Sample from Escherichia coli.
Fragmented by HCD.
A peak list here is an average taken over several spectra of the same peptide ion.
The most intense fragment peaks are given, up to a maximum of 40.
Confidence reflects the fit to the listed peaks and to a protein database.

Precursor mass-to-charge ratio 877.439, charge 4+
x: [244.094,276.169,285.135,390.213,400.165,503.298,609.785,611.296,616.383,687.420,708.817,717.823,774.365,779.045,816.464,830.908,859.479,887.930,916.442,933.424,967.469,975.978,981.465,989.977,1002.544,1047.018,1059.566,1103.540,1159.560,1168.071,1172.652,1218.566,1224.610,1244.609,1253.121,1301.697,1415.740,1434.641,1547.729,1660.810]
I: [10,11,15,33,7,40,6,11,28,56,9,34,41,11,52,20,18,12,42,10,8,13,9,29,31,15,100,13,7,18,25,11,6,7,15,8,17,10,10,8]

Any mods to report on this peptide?
No reportable modification.

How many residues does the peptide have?
Its length is 30 residues.

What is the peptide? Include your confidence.
FHDYRVDGLDSELLNGFINELGWEALLNTR
Assignment confidence: 0.99
Runners-up: none close

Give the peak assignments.
- y9, 1059.566
- y6, 687.420
- y7, 816.464
- b16 2+, 916.442
- b13 2+, 774.365
- y4, 503.298
- b12 2+, 717.823
- y3, 390.213
- y8, 1002.544
- b17 2+, 989.977
- y5, 616.383
- y10, 1172.652
- b14 2+, 830.908
- b20 2+, 1168.071
- y12, 1415.740
- b22 2+, 1253.121
- b2, 285.135
- b9, 1103.540
- b15 2+, 887.930
- b20 3+, 779.045
- y2, 276.169
- b16 3+, 611.296
- b10, 1218.566
- int. NE, 244.094
- b12, 1434.641
- b7, 933.424
- b13, 1547.729
- b17-NH3 2+, 981.465
- b12-H2O 2+, 708.817
- b14, 1660.810
- y11, 1301.697
- b22-NH3 2+, 1244.609
- b3, 400.165
- b10 2+, 609.785
- b21 2+, 1224.610